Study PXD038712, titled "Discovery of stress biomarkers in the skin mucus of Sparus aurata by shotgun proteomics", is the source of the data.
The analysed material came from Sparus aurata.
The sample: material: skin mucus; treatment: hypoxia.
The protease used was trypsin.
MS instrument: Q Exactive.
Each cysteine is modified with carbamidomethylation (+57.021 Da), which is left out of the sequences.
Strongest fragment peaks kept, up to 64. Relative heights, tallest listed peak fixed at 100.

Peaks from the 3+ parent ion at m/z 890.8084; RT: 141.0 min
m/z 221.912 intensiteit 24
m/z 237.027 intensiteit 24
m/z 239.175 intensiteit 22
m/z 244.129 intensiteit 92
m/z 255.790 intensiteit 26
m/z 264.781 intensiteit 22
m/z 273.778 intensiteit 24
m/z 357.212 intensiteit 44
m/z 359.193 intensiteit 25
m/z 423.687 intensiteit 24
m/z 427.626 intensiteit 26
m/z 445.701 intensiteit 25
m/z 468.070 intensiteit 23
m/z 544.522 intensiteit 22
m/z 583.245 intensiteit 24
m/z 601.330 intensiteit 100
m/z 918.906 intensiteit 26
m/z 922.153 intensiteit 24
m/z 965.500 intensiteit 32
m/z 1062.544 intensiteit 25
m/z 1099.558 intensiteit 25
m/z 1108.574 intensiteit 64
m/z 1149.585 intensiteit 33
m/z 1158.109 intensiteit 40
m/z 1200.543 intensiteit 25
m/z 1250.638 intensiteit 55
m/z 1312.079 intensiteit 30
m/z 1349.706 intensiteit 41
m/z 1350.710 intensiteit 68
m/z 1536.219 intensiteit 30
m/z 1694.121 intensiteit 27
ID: TAALVGISTAADHIVTSFNSLPIESR (90%)
Elemental formula: C117H192N32O39 | Precursor error: +0.3 ppm | Bonds covered: 7 of 25 | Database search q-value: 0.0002 | Source protein: Palmitoyl-protein thioesterase ABHD10, mitochondrial (ABHD10, A0A671TV69) | Location: 154-179 | Taxon: Sparus aurata | Measured neutral mass: 2669.403 Da | Order not fixed by the main ion series: T1-A3, V5-I14, F18-L21, P22-R26
Labelled peaks: 601.330 -> y5; 244.129 -> b3; 1250.638 -> y11; 357.212 -> b4; 1349.706 -> y12; 1149.585 -> y10; 359.193 -> internal-GIST; 1099.558 -> y21-NH3 2+; 1062.544 -> y9